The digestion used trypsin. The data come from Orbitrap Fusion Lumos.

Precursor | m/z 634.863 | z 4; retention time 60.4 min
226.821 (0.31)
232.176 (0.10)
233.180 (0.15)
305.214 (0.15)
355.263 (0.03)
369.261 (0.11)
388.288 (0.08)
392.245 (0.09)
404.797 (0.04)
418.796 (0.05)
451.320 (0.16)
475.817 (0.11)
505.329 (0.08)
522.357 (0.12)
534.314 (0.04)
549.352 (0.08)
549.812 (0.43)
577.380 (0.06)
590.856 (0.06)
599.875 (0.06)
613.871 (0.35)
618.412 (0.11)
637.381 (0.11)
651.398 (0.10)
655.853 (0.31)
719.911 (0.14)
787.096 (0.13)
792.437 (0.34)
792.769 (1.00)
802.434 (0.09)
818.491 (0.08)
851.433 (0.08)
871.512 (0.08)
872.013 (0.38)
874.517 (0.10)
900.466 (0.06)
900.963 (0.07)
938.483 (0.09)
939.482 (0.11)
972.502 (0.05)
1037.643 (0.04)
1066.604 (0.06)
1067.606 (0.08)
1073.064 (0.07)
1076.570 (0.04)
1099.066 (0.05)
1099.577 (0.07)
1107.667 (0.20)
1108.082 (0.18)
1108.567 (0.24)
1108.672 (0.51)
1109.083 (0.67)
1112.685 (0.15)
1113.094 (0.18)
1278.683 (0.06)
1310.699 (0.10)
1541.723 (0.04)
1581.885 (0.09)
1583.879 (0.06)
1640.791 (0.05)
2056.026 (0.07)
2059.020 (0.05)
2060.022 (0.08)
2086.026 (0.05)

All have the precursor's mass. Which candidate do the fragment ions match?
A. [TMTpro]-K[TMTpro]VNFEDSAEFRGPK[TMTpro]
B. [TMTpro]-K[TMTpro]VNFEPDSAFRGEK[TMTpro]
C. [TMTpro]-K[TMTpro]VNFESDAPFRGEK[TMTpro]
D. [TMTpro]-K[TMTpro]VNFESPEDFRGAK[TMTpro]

Option B. Matched ions (b and y): 9 for A, 12 for B, 10 for C and 10 for D.

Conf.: 99%
Fragment matches: cleaved tag (305.21), b1^2+ (369.26), b2^2+ (418.80), y1 (451.32), b3^2+ (475.82), b4^2+ (549.35), y7^2+ (549.81), b5^2+ (613.87), y3 (637.38), y9^2+ (655.85), b7^2+ (719.91), y13^2+ (900.47), y13^2+ 13C (900.96), y9 (1310.70)